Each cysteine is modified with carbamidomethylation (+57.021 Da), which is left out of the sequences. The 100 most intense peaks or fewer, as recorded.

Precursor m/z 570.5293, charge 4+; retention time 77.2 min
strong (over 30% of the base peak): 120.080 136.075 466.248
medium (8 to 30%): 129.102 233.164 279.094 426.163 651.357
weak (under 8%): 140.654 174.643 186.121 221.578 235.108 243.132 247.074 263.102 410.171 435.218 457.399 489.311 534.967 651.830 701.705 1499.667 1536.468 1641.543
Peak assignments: 466.248 y4 | 651.357 y6 +GK | 651.830 y11++ | 279.094 b2 +YD | 426.163 b3 +F | 1499.667 b11 | 186.121 internal-GK | 243.132 internal-LE | 263.102 internal-DF | 120.080 imm F | 136.075 imm Y
Proposed sequence: YDFYQFIFDFLEGKPHGR
Estimated probability: 90%
Molecular formula: C111H147N25O28 | Calculated monoisotopic mass: 2278.0847 Da | Mass error: +1.5 ppm | Protein match: Protein STRICTOSIDINE SYNTHASE-LIKE 4 (SSL4, Q9SD07) | Protein positions: 180-197 | Organism: Arabidopsis thaliana | Precursor neutral mass: 2278.088 Da

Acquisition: Species sampled: Arabidopsis thaliana. Experimental condition: strain: Col-0; material: seedling nuclei; time: 15-day-old seedlings; medium: MS medium with 1% sucrose; extract: nuclear protein extract. Proteolytic enzyme: trypsin. The mass spectrometer used for acquisition was Q Exactive Plus.